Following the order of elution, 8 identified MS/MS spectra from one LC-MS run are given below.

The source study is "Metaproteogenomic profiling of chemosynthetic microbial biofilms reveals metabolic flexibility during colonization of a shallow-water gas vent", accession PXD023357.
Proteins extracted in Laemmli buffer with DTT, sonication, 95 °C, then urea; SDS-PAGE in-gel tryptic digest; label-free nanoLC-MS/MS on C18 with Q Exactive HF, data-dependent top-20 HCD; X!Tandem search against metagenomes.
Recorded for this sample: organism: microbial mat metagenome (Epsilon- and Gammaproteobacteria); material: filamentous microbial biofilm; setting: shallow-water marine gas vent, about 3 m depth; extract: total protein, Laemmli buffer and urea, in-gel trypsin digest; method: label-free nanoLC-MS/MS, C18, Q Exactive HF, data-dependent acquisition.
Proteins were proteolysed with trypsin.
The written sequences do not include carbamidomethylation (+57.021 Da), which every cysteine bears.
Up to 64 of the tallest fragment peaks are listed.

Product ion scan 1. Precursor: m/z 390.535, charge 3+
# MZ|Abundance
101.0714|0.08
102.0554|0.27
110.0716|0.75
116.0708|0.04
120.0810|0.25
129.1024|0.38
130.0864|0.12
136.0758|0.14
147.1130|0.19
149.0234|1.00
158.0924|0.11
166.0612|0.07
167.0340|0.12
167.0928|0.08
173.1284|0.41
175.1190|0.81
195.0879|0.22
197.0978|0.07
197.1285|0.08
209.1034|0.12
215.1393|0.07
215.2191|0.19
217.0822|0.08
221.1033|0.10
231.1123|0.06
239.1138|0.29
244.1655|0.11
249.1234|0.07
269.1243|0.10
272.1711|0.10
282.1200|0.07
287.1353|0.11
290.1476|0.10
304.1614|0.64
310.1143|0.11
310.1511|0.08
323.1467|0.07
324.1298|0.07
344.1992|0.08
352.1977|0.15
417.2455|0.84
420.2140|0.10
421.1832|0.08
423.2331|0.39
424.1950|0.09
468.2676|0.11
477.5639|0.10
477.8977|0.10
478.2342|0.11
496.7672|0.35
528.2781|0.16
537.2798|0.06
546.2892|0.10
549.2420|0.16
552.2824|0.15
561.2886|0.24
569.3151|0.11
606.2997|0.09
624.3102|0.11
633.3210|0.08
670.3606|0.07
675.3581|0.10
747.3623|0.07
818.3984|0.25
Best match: LTHANSEIER - almost certain, 99%
PTMs: none
Intensity explained: 51%
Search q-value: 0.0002
Labelled peaks: 102.0554 immonium E, 110.0716 immonium H, 158.0924 y_1-NH3, 175.1190 y_1, 197.1285 b_2-H2O, 209.1034 internal HA, 215.1393 b_2, 217.0822 internal SE, 221.1033 internal TH-H2O, 239.1138 internal TH, 287.1353 y_2-NH3, 304.1614 y_2, 310.1511 internal THA, 323.1467 internal HAN, 352.1977 b_3, 417.2455 y_3, 423.2331 b_4, 424.1950 internal THAN, 478.2342 y_8++, 528.2781 y_4-H2O, 537.2798 b_5, 546.2892 y_4, 606.2997 b_6-H2O, 624.3102 b_6, 633.3210 y_5, 747.3623 y_6, 818.3984 y_7

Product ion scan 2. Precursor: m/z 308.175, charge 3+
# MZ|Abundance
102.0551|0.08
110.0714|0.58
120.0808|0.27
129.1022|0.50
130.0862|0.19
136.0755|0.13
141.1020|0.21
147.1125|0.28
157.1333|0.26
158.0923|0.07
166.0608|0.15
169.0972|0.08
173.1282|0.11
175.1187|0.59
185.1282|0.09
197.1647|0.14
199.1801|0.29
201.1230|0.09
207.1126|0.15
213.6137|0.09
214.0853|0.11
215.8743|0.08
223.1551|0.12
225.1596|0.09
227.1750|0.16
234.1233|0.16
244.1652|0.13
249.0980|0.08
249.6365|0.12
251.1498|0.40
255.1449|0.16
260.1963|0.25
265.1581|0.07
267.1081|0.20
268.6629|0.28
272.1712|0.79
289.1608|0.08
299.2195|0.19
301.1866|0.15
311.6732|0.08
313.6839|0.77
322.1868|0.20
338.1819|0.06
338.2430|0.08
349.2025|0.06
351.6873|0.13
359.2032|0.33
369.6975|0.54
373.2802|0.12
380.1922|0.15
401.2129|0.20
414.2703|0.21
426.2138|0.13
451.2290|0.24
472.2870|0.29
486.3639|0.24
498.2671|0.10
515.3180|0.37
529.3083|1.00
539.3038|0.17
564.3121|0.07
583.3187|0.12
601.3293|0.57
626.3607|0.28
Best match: APGAPKPER - highly likely, 95%
PTMs: none
Intensity explained: 24%
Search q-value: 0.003
Labelled peaks: 102.0551 immonium E, 141.1020 a_2, 158.0923 y_1-NH3, 169.0972 b_2, 175.1187 y_1, 265.1581 y_4++, 313.6839 y_5++, 349.2025 y_6++, 401.2129 y_3, 529.3083 y_4, 626.3607 y_5

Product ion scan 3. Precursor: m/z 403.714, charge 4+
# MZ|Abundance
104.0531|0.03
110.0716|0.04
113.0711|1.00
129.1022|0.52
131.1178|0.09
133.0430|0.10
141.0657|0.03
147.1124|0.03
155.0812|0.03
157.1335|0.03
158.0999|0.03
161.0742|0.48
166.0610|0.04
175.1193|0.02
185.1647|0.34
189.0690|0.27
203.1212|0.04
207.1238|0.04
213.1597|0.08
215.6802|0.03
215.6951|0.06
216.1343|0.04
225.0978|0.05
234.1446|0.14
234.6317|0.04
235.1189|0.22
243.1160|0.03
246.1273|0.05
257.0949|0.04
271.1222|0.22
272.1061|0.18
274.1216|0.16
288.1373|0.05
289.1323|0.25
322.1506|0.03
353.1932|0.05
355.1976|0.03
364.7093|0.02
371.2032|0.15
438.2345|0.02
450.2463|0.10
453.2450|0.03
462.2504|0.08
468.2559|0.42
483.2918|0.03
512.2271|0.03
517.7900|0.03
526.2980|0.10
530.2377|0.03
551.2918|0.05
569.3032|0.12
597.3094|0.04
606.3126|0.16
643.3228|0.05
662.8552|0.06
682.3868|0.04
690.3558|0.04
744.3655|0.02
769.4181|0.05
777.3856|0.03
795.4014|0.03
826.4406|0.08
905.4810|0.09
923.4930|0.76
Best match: GMVLCKPGSITPHSK - almost certain, 99%
PTMs: only the fixed ones
Intensity explained: 71%
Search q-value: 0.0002
Labelled peaks: 104.0531 immonium M, 110.0716 immonium H, 129.1022 y_1-H2O, 133.0430 immonium C(cam), 147.1124 y_1, 155.0812 internal PG, 161.0742 a_2, 185.1647 internal VL-CO, 189.0690 b_2, 207.1238 internal PH-CO, 213.1597 internal VL, 216.1343 y_2-H2O, 225.0978 internal HS, 234.1446 y_2, 234.6317 y_4++, 235.1189 internal PH, 246.1273 internal LC-CO, 274.1216 internal LC, 288.1373 b_3, 289.1323 internal CK, 322.1506 internal PHS, 353.1932 y_3-H2O, 355.1976 internal PGSI, 371.2032 y_3, 450.2463 y_4-H2O, 453.2450 y_9-H2O++, 462.2504 y_9++, 468.2559 y_4, 517.7900 y_10-NH3++, 526.2980 y_10++, 551.2918 y_5-H2O, 569.3032 y_5, 597.3094 y_11-H2O++, 606.3126 y_11++, 662.8552 y_12++, 682.3868 y_6, 769.4181 y_7, 826.4406 y_8, 905.4810 y_9-H2O, 923.4930 y_9

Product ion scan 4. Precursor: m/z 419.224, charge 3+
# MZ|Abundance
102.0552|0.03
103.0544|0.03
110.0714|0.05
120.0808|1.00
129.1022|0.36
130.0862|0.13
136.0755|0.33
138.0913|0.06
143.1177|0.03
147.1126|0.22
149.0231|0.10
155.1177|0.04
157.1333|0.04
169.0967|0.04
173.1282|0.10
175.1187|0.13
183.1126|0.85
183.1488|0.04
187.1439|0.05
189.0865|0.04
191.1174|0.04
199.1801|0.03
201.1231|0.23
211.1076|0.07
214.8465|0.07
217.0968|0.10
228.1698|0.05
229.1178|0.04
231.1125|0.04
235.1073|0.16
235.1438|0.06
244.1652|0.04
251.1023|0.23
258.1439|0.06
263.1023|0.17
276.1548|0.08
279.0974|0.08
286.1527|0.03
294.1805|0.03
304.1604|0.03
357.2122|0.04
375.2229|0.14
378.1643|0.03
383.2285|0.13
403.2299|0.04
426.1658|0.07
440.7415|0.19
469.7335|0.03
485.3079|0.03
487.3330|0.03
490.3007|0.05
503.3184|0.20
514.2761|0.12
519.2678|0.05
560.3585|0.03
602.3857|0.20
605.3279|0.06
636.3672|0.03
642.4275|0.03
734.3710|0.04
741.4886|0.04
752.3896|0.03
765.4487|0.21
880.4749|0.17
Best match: EVFDYVKVEK - almost certain, 99%
PTMs: none
Intensity explained: 66%
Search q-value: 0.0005
Labelled peaks: 102.0552 a_1, 120.0808 immonium F, 129.1022 y_1-H2O, 130.0862 y_1-NH3, 136.0755 immonium Y, 147.1126 y_1, 201.1231 a_2, 211.1076 b_2-H2O, 228.1698 internal VK, 229.1178 b_2, 235.1073 internal FD-CO, 251.1023 internal DY-CO, 258.1439 y_2-H2O, 263.1023 internal FD, 276.1548 y_2, 279.0974 internal DY, 357.2122 y_3-H2O, 375.2229 y_3, 378.1643 internal DYV, 383.2285 y_6++, 426.1658 internal FDY, 440.7415 y_7++, 485.3079 y_4-H2O, 490.3007 internal YVKV, 503.3184 y_4, 514.2761 y_8++, 602.3857 y_5, 765.4487 y_6, 880.4749 y_7

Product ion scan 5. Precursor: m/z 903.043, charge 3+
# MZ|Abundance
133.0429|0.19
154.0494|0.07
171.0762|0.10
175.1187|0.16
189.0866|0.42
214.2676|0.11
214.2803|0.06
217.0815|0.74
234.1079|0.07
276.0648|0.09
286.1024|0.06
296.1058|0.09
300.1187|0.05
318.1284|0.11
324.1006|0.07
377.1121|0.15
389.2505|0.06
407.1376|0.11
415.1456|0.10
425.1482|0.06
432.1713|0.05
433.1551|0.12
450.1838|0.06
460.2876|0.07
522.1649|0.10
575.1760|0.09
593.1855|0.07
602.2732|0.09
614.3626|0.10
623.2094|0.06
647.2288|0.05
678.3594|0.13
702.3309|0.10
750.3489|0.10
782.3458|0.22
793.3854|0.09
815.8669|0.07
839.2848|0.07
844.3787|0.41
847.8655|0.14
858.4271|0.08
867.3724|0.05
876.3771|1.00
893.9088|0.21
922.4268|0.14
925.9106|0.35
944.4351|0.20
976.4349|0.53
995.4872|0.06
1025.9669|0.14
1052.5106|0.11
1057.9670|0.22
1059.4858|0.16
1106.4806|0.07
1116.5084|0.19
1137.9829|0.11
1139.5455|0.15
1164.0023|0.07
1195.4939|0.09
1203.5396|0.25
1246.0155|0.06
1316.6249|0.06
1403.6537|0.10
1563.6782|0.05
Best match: AETDCYTTAM[Oxidation]CALSGHEDAM[Oxidation]ATIR - highly likely, 90%
PTMs: oxidation on M10 and oxidation on M20
Intensity explained: 24%
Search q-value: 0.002
Labelled peaks: 133.0429 immonium C(cam), 175.1187 y_1, 389.2505 y_3, 460.2876 y_4, 602.2732 y_11++, 614.3626 y_6-CH4SO, 678.3594 y_6, 793.3854 y_7, 815.8669 y_15-CH4SO++, 847.8655 y_15++, 858.4271 y_8-CH4SO, 922.4268 y_8, 995.4872 y_9-CH4SO, 1052.5106 y_10-CH4SO, 1059.4858 y_9, 1116.5084 y_10, 1139.5455 y_11-CH4SO, 1203.5396 y_11, 1316.6249 y_12

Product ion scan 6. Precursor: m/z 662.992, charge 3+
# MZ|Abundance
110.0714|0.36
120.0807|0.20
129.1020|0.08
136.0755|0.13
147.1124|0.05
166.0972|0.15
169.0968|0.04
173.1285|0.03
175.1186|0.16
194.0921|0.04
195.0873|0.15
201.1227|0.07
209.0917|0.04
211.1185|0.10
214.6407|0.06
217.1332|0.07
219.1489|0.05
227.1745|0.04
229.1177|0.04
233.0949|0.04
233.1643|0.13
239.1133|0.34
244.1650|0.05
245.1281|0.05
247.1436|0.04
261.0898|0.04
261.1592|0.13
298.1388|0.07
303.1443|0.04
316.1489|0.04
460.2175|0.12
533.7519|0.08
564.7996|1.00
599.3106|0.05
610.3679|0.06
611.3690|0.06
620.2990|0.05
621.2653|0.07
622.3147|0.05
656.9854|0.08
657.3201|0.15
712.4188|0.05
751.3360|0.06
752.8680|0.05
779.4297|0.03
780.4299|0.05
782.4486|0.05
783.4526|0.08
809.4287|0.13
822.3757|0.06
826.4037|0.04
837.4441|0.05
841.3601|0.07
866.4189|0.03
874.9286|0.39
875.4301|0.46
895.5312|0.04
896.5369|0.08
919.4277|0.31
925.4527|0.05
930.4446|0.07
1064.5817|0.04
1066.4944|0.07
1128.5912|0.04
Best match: HTPFFDNYRPQFYVR - highly likely, 85% or HTPFFNDYRPQFYVR - less likely, 15%
The order of two neighbouring residues is in doubt.
PTMs: none
Intensity explained: 58%
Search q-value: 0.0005
Labelled peaks for the leading candidate: 110.0714 immonium H, 120.0807 immonium F, 136.0755 immonium Y, 175.1186 y_1, 211.1185 a_2, 217.1332 internal PF-CO, 239.1133 b_2, 245.1281 internal PF, 564.7996 y_8++, 621.2653 internal PFFDN, 656.9854 precursor-H2O+++, 657.3201 precursor-NH3+++, 752.8680 y_11++, 809.4287 y_6, 826.4037 y_12++, 841.3601 b_7-H2O, 866.4189 y_13-NH3++, 874.9286 y_13++, 875.4301 y_13++ isotope, 925.4527 y_14++, 1128.5912 y_8

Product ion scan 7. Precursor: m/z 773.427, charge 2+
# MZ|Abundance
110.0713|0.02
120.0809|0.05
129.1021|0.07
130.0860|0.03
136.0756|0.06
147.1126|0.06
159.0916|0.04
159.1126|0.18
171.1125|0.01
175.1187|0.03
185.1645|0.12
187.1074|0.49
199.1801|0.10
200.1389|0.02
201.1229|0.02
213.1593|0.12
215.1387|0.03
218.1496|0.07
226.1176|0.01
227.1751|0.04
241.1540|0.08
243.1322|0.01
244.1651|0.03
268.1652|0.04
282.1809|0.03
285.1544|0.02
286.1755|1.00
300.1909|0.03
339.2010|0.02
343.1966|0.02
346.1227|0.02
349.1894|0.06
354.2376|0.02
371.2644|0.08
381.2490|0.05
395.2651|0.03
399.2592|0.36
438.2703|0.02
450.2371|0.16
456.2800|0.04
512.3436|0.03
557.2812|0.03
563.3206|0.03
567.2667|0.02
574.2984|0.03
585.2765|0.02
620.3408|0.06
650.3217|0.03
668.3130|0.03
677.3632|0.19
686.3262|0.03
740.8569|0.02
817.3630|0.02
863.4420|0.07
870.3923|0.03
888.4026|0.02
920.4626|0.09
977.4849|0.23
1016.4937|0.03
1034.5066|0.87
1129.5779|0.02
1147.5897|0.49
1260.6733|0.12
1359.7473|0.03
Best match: SVVIIGGGWGGLTMAK - almost certain, 99%
PTMs: none
Intensity explained: 88%
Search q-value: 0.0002
Labelled peaks: 129.1021 y_1-H2O, 130.0860 y_1-NH3, 147.1126 y_1, 159.0916 immonium W, 159.1126 a_2, 171.1125 internal IG, 185.1645 internal VI-CO, 187.1074 b_2, 199.1801 internal II-CO, 200.1389 y_2-H2O, 201.1229 y_2-NH3, 213.1593 internal VI, 215.1387 internal LT, 218.1496 y_2, 227.1751 internal II, 268.1652 b_3-H2O, 285.1544 internal IGGG, 286.1755 b_3, 349.1894 y_3, 371.2644 a_4, 381.2490 b_4-H2O, 399.2592 b_4, 450.2371 y_4, 512.3436 b_5, 563.3206 y_5, 574.2984 y_12++, 620.3408 y_6, 677.3632 y_7, 863.4420 y_8, 920.4626 y_9, 977.4849 y_10, 1016.4937 y_11-H2O, 1034.5066 y_11, 1129.5779 y_12-H2O, 1147.5897 y_12, 1260.6733 y_13, 1359.7473 y_14

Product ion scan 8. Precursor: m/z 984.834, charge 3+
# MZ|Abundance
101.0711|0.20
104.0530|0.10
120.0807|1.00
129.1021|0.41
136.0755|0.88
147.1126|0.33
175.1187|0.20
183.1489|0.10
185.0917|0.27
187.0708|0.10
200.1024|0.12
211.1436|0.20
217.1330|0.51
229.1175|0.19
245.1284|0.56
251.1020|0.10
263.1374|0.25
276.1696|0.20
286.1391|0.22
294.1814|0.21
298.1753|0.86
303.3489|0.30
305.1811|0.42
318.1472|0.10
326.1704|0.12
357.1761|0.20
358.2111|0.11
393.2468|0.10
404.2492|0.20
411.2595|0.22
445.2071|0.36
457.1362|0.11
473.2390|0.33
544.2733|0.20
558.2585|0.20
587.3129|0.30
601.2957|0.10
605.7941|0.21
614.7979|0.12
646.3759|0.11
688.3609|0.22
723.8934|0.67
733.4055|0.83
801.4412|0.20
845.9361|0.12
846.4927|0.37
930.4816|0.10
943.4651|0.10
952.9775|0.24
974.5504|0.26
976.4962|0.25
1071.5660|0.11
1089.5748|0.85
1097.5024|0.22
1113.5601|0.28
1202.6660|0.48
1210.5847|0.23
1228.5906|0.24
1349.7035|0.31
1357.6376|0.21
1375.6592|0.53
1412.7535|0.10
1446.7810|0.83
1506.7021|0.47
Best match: EGVLNNYHSTLFMPFIDQISELVGTK - almost certain, 99%
PTMs: none
Intensity explained: 66%
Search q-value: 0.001
Labelled peaks: 101.0711 immonium Q, 104.0530 immonium M, 120.0807 immonium F, 129.1021 y_1-H2O, 136.0755 immonium Y, 147.1126 y_1, 187.0708 b_2, 217.1330 internal PF-CO, 229.1175 internal ID, 245.1284 internal PF, 286.1391 b_3, 305.1811 y_3, 357.1761 internal IDQ, 358.2111 internal PFI, 404.2492 y_4, 473.2390 internal PFID, 558.2585 b_10++, 601.2957 internal PFIDQ, 605.7941 b_11-H2O++, 614.7979 b_11++, 646.3759 y_6, 723.8934 y_13++, 733.4055 y_7, 846.4927 y_8, 974.5504 y_9, 1071.5660 y_10-H2O, 1089.5748 y_10, 1097.5024 b_10-H2O, 1202.6660 y_11, 1210.5847 b_11-H2O, 1228.5906 b_11, 1375.6592 b_12, 1446.7810 y_13, 1506.7021 b_13